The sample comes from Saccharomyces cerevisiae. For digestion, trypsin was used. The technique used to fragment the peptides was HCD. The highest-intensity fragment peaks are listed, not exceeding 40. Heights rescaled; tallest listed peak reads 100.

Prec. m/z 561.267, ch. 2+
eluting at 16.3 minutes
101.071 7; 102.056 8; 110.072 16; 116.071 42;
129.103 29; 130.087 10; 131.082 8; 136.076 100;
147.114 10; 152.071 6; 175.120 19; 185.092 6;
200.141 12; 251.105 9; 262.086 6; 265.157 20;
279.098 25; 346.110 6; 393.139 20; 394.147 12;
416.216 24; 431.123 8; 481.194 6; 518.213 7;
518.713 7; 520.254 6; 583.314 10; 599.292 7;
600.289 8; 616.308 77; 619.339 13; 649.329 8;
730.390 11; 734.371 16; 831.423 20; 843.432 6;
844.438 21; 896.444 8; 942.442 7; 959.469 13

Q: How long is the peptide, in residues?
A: Length: 9 residues.

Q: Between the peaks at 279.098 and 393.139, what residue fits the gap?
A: It works out to 114.041, which fits asparagine (N) (residue mass 114.043).

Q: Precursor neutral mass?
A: 1120.519 Da, where the mass equals 2 times (m/z − 1.00728).

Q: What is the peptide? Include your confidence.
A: YDNLPNTER (98%)

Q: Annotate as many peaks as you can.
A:
- 102.06: imm E
- 136.08: imm Y
- 175.12: y1
- 251.11: a2
- 279.10: b2
- 393.14: b3
- 616.31: y5
- 843.43: y7

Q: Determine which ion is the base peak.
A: That's imm Y at m/z 136.076, in other words the immonium ion of tyrosine.